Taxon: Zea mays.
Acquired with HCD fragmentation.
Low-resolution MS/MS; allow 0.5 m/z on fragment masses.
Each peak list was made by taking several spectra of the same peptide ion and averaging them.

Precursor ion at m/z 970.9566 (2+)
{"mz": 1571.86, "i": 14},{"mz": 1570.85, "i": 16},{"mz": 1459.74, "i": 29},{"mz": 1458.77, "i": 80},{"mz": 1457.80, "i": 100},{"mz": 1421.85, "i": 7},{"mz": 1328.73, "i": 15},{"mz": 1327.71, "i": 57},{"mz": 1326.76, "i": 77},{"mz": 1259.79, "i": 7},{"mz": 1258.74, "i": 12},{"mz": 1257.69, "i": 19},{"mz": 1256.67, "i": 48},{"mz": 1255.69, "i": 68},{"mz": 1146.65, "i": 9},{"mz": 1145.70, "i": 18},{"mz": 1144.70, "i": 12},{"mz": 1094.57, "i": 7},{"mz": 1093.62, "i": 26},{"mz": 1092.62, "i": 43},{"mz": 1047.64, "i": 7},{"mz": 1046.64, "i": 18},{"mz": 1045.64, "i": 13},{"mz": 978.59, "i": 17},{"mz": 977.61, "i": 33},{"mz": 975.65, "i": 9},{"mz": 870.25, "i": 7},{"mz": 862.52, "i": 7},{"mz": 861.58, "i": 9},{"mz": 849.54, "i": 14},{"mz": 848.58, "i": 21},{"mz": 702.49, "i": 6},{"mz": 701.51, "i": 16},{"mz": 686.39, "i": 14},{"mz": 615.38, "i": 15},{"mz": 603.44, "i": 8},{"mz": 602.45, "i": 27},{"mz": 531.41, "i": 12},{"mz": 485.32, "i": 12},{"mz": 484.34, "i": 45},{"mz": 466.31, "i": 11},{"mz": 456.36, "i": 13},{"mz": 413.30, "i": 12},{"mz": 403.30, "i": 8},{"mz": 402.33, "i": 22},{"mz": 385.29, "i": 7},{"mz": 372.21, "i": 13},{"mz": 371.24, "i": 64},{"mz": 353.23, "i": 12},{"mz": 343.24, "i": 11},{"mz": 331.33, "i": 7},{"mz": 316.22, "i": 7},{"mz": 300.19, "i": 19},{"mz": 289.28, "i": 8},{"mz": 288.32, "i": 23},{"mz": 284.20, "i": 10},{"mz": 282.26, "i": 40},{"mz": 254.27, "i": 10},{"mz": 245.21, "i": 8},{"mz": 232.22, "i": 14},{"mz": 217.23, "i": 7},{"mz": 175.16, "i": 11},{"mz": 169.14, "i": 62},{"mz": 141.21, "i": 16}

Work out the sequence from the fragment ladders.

The precursor appears at m/z 970.9566 with charge 2+; its neutral mass is 1939.899 Da.

Beginning at water plus a proton (19.018), read the y ions from the C-terminus:
y2 232.22: +213.20 = a gap, perhaps G + R, or N + V
y3 331.33: +99.11 = V
y4 402.33: +71.00 = A
y5 531.41: +129.08 = E
y6 602.45: +71.04 = A
y7 701.51: +99.06 = V
y8 848.58: +147.07 = F
y9 977.61: +129.03 = E
y10 1092.62: +115.01 = D
y11 1255.69: +163.07 = Y
y12 1326.76: +71.07 = A
y13 1457.80: +131.04 = M
y14 1570.85: +113.05 = L/I
Subtract the last y ion from the whole peptide (MH+): 370.06 = residues left unassigned

With a proton (1.007) as the starting point, the b ladder from the N-terminus reads:
b ion 300.19: +299.18 = a gap, perhaps L/I + W
b ion 371.24: +71.05 = A
b ion 484.34: +113.10 = L/I
b ion 615.38: +131.04 = M
b ion 686.39: +71.01 = A

Putting the steps together: [299.18]ALMAYDEFVAEAV[213.20]. This is not a full sequence. Mass does not tell L from I, so L stands for either.

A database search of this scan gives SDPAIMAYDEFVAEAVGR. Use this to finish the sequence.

Gap 299.18 -> SDP (299.112)
Gap 213.20 -> GR (213.123)
Calculated mass 1939.899 Da; observed 1939.899 Da.

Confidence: 99%
Peak assignments: 232.22 = y2 +GR, 331.33 = y3 +V, 402.33 = y4 +A, 531.41 = y5 +E, 602.45 = y6 +A, 701.51 = y7 +V, 848.58 = y8 +F, 977.61 = y9 +E, 1092.62 = y10 +D, 1255.69 = y11 +Y, 1326.76 = y12 +A, 1457.80 = y13 +M, 1570.85 = y14 +I, 870.25 = y16(2+) +PA, 300.19 = b3 +SDP, 371.24 = b4 +A, 484.34 = b5 +I, 615.38 = b6 +M, 686.39 = b7 +A, 385.29 = y4-NH3, 282.26 = b3-H2O, 353.23 = b4-H2O, 466.31 = b5-H2O, 343.24 = a4, 456.36 = a5, 175.16 = a2 or y1, 372.21 = b4 13C, 403.30 = y4 13C, 485.32 = b5 13C, 603.44 = y6 13C, 702.49 = y7 13C, 978.59 = y9 13C, 1256.67 = y11 13C, 1327.71 = y12 13C, 1458.77 = y13 13C, 1571.86 = y14 13C